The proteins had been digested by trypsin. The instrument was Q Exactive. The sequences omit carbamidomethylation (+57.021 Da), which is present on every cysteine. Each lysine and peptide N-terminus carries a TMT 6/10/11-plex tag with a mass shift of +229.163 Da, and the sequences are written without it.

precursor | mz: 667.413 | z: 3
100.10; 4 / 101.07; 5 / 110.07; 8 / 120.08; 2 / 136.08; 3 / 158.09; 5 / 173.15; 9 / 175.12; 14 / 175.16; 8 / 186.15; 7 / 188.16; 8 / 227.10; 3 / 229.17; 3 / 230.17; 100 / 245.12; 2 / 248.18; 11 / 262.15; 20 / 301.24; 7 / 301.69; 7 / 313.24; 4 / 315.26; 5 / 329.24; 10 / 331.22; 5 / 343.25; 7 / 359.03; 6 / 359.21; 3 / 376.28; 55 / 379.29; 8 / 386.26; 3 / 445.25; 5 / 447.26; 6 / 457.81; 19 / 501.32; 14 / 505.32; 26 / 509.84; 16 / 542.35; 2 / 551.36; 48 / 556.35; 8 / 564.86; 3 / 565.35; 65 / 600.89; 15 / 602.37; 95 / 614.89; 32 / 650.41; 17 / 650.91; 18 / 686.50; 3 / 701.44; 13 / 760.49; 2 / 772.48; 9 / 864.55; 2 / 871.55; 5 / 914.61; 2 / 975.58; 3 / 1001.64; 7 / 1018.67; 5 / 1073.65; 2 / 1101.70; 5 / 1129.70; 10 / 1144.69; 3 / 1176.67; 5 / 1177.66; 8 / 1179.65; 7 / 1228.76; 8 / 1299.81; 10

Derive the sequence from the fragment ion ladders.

The 3+ precursor ion, m/z 667.413, has neutral mass 1999.217 Da.

Beginning at water plus a proton (19.018), read the y ions from the C-terminus:
y1 376.28: +357.26 = K(+229.16)
y2 505.32: +129.04 = E
y3 602.37: +97.05 = P
y4 701.44: +99.07 = V
y5 772.48: +71.04 = A
y6 871.55: +99.07 = V
Gap from the last y ion to MH+: 1128.67 = a gap, left open

For the b series, read from the N-terminus and start from a proton (1.007):
b1 329.24: +328.23 = V with the terminal +229.16
b2 686.50: +357.26 = K(+229.16)
b4 914.61: +228.11 = perhaps D + L/I, or E + V, or M + P (order unknown)
b5 1001.64: +87.03 = S
b6 1129.70: +128.06 = Q
b7 1228.76: +99.06 = V
b8 1299.81: +71.05 = A

Combined: VK(228.11 Da)SQVAVPEK. These steps give only the mass of each gap.

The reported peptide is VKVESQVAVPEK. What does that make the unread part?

Gap 228.11 -> VE (228.111)
The peptide's calculated mass is 1999.229 Da.

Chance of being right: 99%
Identified fragments: 101.07 = immonium Q, 227.10 = int(PE), 230.17 = intact tag, 301.24 = a1, 301.69 = y3^2, 329.24 = b1, 376.28 = y1, 457.81 = b4^2, 501.32 = b5^2, 505.32 = y2, 556.35 = b6-H2O^2, 565.35 = b6^2, 602.37 = y3, 614.89 = b7^2, 650.41 = b8^2, 650.91 = b8^2 iso1, 686.50 = b2, 701.44 = y4, 772.48 = y5, 871.55 = y6, 914.61 = b4, 1001.64 = b5, 1101.70 = a6, 1129.70 = b6, 1228.76 = b7, 1299.81 = b8